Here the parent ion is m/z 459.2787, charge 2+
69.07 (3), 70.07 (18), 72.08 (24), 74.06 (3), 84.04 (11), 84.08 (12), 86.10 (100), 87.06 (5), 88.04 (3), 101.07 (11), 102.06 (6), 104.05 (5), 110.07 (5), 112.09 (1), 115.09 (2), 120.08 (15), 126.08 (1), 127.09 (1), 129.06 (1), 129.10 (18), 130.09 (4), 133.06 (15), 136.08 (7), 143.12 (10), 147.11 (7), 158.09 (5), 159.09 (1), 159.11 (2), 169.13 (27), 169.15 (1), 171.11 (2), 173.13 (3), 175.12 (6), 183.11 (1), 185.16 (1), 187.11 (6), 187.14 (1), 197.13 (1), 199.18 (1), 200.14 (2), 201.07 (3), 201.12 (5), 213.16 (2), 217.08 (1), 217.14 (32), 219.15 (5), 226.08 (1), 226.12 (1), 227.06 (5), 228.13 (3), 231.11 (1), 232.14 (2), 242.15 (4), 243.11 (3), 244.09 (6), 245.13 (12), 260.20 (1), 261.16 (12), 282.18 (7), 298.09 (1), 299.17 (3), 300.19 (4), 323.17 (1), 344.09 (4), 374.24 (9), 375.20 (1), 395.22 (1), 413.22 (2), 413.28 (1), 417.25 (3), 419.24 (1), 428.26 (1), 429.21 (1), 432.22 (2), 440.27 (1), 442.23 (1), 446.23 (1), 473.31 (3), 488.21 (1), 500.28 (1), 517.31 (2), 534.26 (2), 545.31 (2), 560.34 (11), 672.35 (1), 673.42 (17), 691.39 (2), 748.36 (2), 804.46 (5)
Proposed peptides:
1. IMISVLNK, confident
Molecular formula: C41H76N10O11S; Share of listed intensity explained: 57%; Measured neutral mass: 916.543 Da; Order taken from the database: none
Peak labels: V immonium at 72.08 | K-17 immonium at 84.08 | L/I immonium at 86.10 | N immonium at 87.06 | M immonium at 104.05 | y1-18 at 129.10 | y1-17 at 130.09 | y1 at 147.11 | internal SV-28 at 159.11 | internal IS-28 at 173.13 | internal IS-18 at 183.11 | internal VL-28 at 185.16 | internal SV at 187.11 | internal LN-28 at 200.14 | internal IS at 201.12 | internal VL at 213.16 | a2 at 217.14 | internal LN at 228.13 | b2 at 245.13 | y2 at 261.16 | internal ISV-18 at 282.18 | internal ISV at 300.19 | y3 at 374.24 | internal ISVL at 413.28 | y4 at 473.31 | y5 at 560.34 | y6 at 673.42 | y7 at 804.46

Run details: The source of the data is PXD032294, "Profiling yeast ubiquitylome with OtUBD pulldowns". The sample originates from Saccharomyces cerevisiae. Experimental condition: material: whole cell lysate, affinity pulldown eluate; medium: YPD; time: mid-exponential phase. Digestion was done with trypsin. Acquisition instrument: Q Exactive.